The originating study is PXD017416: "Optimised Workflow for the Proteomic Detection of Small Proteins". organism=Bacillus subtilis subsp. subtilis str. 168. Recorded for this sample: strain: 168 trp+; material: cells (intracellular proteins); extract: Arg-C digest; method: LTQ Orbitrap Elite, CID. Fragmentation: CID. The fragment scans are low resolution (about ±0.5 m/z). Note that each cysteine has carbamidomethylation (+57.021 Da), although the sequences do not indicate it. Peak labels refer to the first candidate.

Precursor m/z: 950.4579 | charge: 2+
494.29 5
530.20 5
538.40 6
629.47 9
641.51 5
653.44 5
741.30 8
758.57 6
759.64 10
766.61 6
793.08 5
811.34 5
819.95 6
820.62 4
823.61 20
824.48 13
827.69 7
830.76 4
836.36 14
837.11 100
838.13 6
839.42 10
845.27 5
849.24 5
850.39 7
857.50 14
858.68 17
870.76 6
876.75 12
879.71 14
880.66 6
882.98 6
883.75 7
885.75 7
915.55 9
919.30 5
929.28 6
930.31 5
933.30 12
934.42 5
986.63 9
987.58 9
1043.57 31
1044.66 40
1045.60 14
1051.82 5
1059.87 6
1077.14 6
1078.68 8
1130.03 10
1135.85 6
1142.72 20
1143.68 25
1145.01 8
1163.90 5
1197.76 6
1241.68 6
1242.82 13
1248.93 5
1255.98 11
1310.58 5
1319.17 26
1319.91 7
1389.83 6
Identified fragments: y9 at 1043.57, y7 at 823.61, y10 at 1142.72, b8 at 857.50, y7 13C at 824.48, y8 at 986.63, y11 at 1241.68, y6 at 766.61, b7 at 758.57, y4 at 538.40, b6-H2O at 641.51, y5 at 653.44, b5-H2O at 494.29
Putative peptide: EVPDAFVVGYGLDYAER - almost certain
Calculated monoisotopic mass: 1898.9050 Da
Mass error: -2.0 ppm
Intensity explained: 21%
Cleavages seen: 8 of 16
Protein match: Hypoxanthine-guanine phosphoribosyltransferase (hprT, P37472)
Species: Bacillus subtilis
Observed mass: 1898.901 Da
Cleavage: one end was not made by the enzyme
Residues whose order the peaks leave open: E1-F6, Y14-R17